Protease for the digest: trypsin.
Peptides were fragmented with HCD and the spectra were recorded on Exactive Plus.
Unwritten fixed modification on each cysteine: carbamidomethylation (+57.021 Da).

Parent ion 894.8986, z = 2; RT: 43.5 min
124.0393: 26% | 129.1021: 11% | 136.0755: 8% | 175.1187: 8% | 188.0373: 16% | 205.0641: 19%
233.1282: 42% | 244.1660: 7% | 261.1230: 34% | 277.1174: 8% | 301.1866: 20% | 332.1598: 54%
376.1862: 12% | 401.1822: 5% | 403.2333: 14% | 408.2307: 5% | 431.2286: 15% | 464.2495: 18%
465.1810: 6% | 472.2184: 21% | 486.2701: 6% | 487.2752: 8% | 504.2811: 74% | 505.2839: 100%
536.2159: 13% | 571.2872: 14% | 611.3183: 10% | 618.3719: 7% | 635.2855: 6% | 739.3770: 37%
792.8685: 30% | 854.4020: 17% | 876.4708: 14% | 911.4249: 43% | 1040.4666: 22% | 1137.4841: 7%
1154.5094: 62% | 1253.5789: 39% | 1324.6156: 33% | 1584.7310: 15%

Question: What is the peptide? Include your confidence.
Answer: GM(+15.99)PYAVNEGDGAFYGPK 0.99

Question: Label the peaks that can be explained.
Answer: 129.1021: y1-H2O; 136.0755: imm. Y; 205.0641: b2; 233.1282: PY-CO internal; 244.1660: y2; 261.1230: PY internal; 301.1866: y3; 332.1598: PYA internal; 401.1822: b4-CH4SO; 431.2286: PYAV internal; 464.2495: y4; 465.1810: b4; 472.2184: b5-CH4SO; 536.2159: b5; 571.2872: b6-CH4SO; 611.3183: y5; 635.2855: b6; 739.3770: y7; 792.8685: y15²⁺; 854.4020: y8; 911.4249: y9; 1040.4666: y10; 1137.4841: y11-NH3; 1154.5094: y11; 1253.5789: y12; 1324.6156: y13; 1584.7310: y15

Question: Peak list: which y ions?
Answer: y2, y3, y4, y5, y7, y8, y9, y10, y11, y12, y13 and y15.

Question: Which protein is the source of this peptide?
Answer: Threonine--tRNA ligase (thrS, Q2RHM9), residues 446 to 462 (other genes whose proteins hold it: 1).